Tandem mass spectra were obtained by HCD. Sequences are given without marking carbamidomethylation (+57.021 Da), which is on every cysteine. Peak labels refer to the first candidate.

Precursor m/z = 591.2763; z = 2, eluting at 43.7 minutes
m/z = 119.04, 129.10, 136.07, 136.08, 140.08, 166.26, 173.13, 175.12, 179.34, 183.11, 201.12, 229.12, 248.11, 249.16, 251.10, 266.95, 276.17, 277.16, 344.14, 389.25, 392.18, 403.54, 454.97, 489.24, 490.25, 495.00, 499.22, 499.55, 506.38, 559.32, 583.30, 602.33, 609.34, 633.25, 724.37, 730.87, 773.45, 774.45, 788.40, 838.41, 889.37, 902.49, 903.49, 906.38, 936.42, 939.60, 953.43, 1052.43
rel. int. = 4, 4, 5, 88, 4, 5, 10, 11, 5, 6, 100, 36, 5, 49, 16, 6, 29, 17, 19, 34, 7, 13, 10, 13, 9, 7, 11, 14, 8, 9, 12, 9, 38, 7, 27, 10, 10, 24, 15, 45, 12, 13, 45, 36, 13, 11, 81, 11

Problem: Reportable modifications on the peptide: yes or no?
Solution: No.

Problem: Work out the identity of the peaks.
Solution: 136.08 (imm(Y)); 175.12 (y1); 201.12 (a2); 229.12 (b2); 249.16 (YI-CO internal); 276.17 (y2); 277.16 (YI internal); 344.14 (b3); 389.25 (y3); 609.34 (y5); 724.37 (y6); 838.41 (y7); 889.37 (b8-NH3); 906.38 (b8); 953.43 (y8)

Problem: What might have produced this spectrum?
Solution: DLDNDGYITR
Match confidence: very high
Other contenders: n/a

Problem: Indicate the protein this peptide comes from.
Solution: Neuronal calcium sensor 1 (NCS1, P62166), residues 109 to 118.